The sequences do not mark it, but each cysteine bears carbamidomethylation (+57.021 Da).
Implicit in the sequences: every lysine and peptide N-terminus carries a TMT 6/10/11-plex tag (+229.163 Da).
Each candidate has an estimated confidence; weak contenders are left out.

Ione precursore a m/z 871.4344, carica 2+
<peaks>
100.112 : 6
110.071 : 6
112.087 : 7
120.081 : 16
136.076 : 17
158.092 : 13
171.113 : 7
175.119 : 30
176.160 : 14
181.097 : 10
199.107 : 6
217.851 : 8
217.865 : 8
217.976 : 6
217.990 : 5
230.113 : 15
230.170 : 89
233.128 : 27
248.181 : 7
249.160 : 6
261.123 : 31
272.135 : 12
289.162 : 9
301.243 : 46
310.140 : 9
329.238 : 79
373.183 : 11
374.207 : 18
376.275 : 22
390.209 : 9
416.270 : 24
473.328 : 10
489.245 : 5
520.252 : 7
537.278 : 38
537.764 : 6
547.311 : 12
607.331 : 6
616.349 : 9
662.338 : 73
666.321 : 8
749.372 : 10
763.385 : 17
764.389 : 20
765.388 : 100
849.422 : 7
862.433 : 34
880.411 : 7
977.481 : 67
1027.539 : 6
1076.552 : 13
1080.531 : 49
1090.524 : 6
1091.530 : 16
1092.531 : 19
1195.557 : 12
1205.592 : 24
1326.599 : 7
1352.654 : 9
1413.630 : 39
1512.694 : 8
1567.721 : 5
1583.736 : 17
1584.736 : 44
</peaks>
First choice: VSMDSLDVEFTGGR
Confidence in the match: 99%
PTMs: only the fixed ones; Precursor mass error: -0.7 ppm; Share of listed intensity explained: 67%; Backbone bonds with an ion: 12 of 13; Organism: Oceanidesulfovibrio marinus; Neutral mass: 1740.854 Da
Peak annotations:
  175.119 y1
  289.162 y3
  390.209 y4
  537.278 y5
  666.321 y6
  765.388 y7
  880.411 y8
  1080.531 y10
  1195.557 y11
  1326.599 y12
  1413.630 y13
  329.238 b1
  416.270 b2
  547.311 b3
  662.338 b4
  749.372 b5
  977.481 b7
  1076.552 b8
  1205.592 b9
  1352.654 b10
  158.092 y1-NH3
  272.135 y3-NH3
  373.183 y4-NH3
  520.252 y5-NH3
  301.243 a1
  862.433 parent-H2O^2+
  112.087 imm. R-NH3
  120.081 imm. F
  230.170 tag ion

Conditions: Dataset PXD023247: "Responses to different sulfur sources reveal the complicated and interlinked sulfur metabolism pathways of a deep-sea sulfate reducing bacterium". Material from Oceanidesulfovibrio marinus was analysed. Conditions of this sample: run type: fraction series; strain: CS1; material: cells. Proteolysis was carried out with trypsin. The fragmentation method was HCD, and the measurements were made on Q Exactive Plus.